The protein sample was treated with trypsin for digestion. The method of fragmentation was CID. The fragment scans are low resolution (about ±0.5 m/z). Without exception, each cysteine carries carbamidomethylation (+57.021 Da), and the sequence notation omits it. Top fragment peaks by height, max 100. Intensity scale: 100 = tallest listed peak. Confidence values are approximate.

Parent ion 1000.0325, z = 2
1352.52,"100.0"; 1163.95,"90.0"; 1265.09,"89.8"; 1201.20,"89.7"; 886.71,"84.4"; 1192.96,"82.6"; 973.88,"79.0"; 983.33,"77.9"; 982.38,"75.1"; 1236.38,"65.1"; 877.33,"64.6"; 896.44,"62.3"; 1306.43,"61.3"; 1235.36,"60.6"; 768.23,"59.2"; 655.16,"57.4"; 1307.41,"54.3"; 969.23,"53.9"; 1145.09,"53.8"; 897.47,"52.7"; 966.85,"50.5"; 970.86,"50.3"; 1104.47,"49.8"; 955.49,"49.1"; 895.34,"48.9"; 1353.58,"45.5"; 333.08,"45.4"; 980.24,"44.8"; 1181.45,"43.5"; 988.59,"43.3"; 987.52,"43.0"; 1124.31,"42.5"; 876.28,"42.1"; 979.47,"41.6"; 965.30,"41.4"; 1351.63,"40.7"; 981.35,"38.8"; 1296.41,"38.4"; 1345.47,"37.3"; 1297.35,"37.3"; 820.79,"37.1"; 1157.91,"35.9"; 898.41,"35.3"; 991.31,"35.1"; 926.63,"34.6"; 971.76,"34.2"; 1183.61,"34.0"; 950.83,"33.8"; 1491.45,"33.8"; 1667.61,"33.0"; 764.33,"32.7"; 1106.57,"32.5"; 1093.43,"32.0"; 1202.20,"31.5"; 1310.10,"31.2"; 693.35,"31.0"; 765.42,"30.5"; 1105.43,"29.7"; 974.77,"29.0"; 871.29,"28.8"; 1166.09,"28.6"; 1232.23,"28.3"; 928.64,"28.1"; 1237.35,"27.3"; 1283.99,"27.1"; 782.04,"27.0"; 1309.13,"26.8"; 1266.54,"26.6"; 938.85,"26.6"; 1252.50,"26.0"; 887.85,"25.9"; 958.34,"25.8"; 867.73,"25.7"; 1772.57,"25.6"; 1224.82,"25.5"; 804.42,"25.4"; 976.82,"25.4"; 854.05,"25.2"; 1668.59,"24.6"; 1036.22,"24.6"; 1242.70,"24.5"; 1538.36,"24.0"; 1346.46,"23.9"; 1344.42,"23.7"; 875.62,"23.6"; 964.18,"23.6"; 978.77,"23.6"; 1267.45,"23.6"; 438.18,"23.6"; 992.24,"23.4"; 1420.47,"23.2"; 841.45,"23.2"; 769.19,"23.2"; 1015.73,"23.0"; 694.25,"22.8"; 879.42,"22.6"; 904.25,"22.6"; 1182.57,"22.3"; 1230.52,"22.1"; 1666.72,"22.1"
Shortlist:
1. VKPLAALAMIDEGELDWK 0.99
Modifications: none | Observed mass: 1998.050 Da
Annotated peaks:
y2	333.08
y7	876.28
y9	1104.47
y10	1235.36
y11	1306.43
b4	438.18
b7	693.35
b8	764.33
b9	895.34
b12	1252.50
b16	1666.72
b14-H2O	1420.47
y11 13C	1307.41